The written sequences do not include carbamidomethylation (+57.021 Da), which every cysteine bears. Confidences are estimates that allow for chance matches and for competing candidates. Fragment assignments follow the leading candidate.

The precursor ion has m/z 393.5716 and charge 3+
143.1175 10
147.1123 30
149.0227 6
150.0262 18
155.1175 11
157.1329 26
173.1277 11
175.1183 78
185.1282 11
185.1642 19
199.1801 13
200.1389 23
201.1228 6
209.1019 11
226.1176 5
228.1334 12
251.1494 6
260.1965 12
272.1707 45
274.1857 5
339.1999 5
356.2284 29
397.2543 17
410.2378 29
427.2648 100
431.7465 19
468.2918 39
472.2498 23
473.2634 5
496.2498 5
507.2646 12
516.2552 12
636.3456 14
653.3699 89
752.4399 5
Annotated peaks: y1 147.1123; internal-IA-CO 157.1329; internal-IA 185.1282; internal-NI-CO 200.1389; internal-AH 209.1019; b2-NH3 226.1176; internal-NI 228.1334; internal-HI 251.1494; y2 260.1965; b3-NH3 339.1999; b3 356.2284; y3 397.2543; b4-NH3 410.2378; b4 427.2648; y4 468.2918; y6-NH3 636.3456; y6 653.3699; y7 752.4399
Proposed peptide: KNIAVGQAHIK
Match probability: 0.99
Close rivals: none
Modifications: none | Explained intensity: 61% | Bond coverage: 7 of 10 | Residues whose order the peaks leave open: K1-I3, G6-Q7

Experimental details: Enzyme: trypsin. Data were collected on Q Exactive.